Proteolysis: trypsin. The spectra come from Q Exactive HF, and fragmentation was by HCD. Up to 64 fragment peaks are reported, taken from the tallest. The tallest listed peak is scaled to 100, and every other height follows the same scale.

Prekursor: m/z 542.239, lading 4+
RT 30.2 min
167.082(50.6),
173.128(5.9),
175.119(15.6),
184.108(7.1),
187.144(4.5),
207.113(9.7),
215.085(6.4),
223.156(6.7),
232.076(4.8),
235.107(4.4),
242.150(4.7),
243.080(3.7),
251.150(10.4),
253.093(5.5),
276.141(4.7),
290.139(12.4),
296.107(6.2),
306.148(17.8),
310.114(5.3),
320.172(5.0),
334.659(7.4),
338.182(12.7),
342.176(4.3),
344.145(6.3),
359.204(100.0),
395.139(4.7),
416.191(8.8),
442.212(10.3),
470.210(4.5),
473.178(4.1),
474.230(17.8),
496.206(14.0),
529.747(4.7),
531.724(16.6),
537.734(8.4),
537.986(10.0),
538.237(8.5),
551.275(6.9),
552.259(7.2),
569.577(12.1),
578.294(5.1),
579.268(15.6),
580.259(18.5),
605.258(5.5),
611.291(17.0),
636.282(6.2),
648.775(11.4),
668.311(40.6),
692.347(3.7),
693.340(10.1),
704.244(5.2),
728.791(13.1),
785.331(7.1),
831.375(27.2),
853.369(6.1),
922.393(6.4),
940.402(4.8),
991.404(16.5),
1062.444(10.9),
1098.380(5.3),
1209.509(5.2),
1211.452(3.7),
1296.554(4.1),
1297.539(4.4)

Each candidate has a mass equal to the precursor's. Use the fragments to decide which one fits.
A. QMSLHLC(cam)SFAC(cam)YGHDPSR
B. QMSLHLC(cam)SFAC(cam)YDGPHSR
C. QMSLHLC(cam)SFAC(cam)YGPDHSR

Chosen: A (QMSLHLC(cam)SFAC(cam)YGHDPSR). b and y ions matched in the spectrum: 21 for A, 17 for B and 19 for C.

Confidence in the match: 99%
Interpreted peaks: 175.119 -> y1; 207.113 -> internal SF-28; 223.156 -> internal LH-28; 232.076 -> internal AC(cam); 235.107 -> internal SF; 243.080 -> b2-17; 251.150 -> internal LH; 253.093 -> internal HD; 290.139 -> b5-18^2; 306.148 -> y5^2; 310.114 -> internal GHD; 320.172 -> internal SLH-18; 334.659 -> y6^2; 338.182 -> internal SLH; 342.176 -> y3-17; 359.204 -> y3; 395.139 -> internal C(cam)SF; 416.191 -> y7^2; 442.212 -> b4-18; 470.210 -> b8-18^2; 473.178 -> internal YGHD; 474.230 -> y4; 496.206 -> y8^2; 531.724 -> y9^2; 537.734 -> parent-18^4; 537.986 -> parent-17^4; 538.237 -> parent-17^4 isotope; 569.577 -> y14^3; 579.268 -> b5-18; 580.259 -> b5-17; 605.258 -> y10^2; 611.291 -> y5; 636.282 -> y16^3; 648.775 -> y11^2; 668.311 -> y6; 693.340 -> b6-17; 728.791 -> y12^2; 785.331 -> y13^2; 831.375 -> y7; 853.369 -> b7-17; 940.402 -> b8-17; 991.404 -> y8; 1062.444 -> y9; 1209.509 -> y10; 1296.554 -> y11